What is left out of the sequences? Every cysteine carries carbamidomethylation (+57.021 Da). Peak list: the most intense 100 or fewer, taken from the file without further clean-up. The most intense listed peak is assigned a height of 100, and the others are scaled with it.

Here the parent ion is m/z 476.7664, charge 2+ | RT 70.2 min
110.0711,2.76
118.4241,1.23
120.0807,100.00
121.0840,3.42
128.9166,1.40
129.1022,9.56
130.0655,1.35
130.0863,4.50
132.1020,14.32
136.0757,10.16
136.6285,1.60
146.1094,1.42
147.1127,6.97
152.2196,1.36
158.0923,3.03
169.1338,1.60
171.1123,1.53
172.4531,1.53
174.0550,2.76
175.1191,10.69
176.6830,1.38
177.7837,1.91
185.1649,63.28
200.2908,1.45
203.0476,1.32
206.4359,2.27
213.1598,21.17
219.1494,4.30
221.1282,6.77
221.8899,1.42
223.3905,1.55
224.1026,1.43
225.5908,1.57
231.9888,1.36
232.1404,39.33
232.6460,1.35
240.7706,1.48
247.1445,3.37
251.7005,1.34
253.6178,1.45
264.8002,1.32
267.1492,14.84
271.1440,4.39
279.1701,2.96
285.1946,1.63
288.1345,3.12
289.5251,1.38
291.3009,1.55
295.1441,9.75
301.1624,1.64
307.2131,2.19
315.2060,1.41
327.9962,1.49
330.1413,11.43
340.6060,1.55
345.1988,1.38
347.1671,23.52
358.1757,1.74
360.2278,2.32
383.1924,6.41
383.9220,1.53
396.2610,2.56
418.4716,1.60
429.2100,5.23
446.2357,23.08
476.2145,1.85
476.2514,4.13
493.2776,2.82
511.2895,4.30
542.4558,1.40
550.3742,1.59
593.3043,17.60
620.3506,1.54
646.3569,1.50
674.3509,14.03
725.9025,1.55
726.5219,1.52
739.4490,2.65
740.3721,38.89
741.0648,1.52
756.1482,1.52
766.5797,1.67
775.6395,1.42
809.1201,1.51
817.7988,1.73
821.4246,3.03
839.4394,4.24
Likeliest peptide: LVFFVN(deam)GR
Match confidence: 99%
Runners-up: nothing close
PTMs: deamidation on N6
Calculated mass: 951.5178 Da
Precursor error: +0.5 ppm
Intensity explained: 69%
Protein match: Xanthine dehydrogenase/oxidase (XDH, P47989)
Protein's organism: Homo sapiens
Residues the ladder does not order: none
Fragment assignments:
175.1191: y1
232.1404: y2
347.1671: y3
446.2357: y4
593.3043: y5
740.3721: y6
839.4394: y7
213.1598: b2
360.2278: b3
158.0923: y1-NH3
330.1413: y3-NH3
429.2100: y4-NH3
185.1649: a2
219.1494: int. VF-CO
247.1445: int. VF
267.1492: int. FF-CO
295.1441: int. FF
493.2776: int. VFFV
120.0807: Imm-F
121.0840: Imm-F M+1

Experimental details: Biological source: Homo sapiens. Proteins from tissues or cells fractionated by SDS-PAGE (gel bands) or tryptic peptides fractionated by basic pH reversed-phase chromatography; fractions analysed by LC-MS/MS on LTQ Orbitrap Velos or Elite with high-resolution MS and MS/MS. Conditions of this sample: clinical group: histologically normal; time: adult; material: liver; extract: basic reversed-phase peptide fractionation; method: basic reversed-phase fractionation, LTQ Orbitrap Elite; fraction: 10. Protease for the digest: trypsin. MS2 fragmentation method: HCD.